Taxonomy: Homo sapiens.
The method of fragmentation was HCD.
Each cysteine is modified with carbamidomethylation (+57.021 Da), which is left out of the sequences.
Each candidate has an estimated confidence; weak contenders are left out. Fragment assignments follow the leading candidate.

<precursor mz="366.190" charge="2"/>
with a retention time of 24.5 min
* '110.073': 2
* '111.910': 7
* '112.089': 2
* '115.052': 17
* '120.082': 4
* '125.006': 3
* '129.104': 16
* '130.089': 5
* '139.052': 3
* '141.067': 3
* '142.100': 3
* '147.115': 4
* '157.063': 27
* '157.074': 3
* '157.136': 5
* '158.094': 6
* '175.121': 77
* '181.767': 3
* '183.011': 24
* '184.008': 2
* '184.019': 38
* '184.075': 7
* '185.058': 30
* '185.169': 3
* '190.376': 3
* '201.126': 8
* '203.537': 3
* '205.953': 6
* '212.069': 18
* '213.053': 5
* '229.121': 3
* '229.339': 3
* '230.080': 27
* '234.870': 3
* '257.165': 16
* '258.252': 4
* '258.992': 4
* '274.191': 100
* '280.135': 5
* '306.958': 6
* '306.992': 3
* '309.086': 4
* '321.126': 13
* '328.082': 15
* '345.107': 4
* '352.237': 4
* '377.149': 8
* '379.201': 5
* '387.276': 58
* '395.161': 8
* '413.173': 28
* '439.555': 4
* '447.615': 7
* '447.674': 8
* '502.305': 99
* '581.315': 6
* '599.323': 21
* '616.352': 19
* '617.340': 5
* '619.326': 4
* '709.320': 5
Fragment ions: 175.121 (y1 +R) | 274.191 (y2 +V) | 387.276 (y3 +L) | 502.305 (y4 +D) | 616.352 (y5 +N) | 230.080 (b2 +N[Deamidated]N) | 345.107 (b3 +D) | 158.094 (y1-NH3) | 257.165 (y2-NH3) | 599.323 (y5-NH3) | 212.069 (b2-H2O) | 213.053 (b2-NH3) | 328.082 (b3-NH3) | 201.126 (int. DL-CO) | 229.121 (int. DL) | 112.089 (Imm-R-NH3)
Shortlist:
1. N[Deamidated]NDLVR [90%]
2. NN[Deamidated]DLVR [5%]
Localization is not certain.
Chemical formula: C29H50N10O12 | Backbone bonds with an ion: 5 of 5 | Neutral mass: 730.365 Da